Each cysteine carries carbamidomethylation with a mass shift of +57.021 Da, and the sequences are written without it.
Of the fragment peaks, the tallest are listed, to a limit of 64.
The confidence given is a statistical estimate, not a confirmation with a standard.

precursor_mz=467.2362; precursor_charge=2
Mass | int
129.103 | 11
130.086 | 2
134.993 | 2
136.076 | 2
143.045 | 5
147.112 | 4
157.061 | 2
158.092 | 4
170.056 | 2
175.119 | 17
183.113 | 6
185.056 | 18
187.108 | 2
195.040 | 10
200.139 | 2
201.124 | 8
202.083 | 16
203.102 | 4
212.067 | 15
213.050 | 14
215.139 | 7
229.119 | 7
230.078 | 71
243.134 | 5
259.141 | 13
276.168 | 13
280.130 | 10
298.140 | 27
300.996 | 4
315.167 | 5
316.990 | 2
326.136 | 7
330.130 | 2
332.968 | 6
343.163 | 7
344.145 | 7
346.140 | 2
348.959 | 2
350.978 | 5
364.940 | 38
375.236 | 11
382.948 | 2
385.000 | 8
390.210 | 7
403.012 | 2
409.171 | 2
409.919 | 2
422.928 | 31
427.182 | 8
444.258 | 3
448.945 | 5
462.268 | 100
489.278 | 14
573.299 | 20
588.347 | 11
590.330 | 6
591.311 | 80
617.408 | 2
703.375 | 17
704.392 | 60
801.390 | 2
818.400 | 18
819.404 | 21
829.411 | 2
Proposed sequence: DNLQ[+0.9840]SVTR (confidence 0.99)
Mods: deamidation on Q4
Formula: C37H64N12O16
Mass error: +1.6 ppm
Observed mass: 932.458 Da
Order not shown by the fragments: D1-N2
Annotated peaks: 175.119 -> y1; 276.168 -> y2; 375.236 -> y3; 462.268 -> y4; 591.311 -> y5; 704.392 -> y6; 230.078 -> b2; 343.163 -> b3; 158.092 -> y1-NH3; 259.141 -> y2-NH3; 444.258 -> y4-H2O; 573.299 -> y5-H2O; 212.067 -> b2-H2O; 213.050 -> b2-NH3; 326.136 -> b3-NH3; 202.083 -> a2; 315.167 -> a3; 183.113 -> internal VT-H2O; 187.108 -> internal SV; 201.124 -> internal VT; 215.139 -> internal LQ[+0.9840]-CO; 243.134 -> internal LQ[+0.9840]

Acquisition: Species of origin: Homo sapiens. The protein sample was treated with trypsin for digestion. Fragmented by HCD.